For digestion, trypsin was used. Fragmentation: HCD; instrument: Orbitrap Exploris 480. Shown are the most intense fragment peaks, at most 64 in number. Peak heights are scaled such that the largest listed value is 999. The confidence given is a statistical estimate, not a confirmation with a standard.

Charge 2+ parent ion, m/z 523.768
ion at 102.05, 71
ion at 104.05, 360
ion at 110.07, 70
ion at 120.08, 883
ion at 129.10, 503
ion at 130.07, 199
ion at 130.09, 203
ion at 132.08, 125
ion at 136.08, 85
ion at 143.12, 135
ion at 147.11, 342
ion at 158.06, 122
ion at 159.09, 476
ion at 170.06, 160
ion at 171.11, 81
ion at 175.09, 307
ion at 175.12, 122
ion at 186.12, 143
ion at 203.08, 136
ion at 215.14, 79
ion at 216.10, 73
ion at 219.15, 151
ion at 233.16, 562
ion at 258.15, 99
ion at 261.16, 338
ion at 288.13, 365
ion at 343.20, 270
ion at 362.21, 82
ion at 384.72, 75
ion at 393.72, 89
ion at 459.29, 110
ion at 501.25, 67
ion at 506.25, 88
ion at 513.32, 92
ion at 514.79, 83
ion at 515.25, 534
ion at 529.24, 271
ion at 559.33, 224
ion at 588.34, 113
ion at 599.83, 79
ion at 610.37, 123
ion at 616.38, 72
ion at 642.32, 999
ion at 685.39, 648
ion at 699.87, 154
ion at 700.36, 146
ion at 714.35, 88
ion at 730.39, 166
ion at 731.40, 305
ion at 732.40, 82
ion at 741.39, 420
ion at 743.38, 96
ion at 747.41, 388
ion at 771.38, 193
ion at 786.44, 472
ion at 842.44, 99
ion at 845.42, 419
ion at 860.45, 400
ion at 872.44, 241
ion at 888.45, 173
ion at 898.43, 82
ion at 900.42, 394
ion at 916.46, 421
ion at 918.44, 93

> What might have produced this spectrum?
* WEDRLAEK (firm)

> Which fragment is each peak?
ion	m/z
y1	147.11
y5	616.38
y6	731.40
y7	860.45
b6	771.38
b7	900.42
y1-H2O	129.10
y1-NH3	130.09
y2-H2O	258.15
y7-H2O	842.44
a2	288.13
a6	743.38
prec-NH3 2+	515.25
Imm-E	102.05
Imm-W	159.09

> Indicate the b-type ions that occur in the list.
b6 and b7.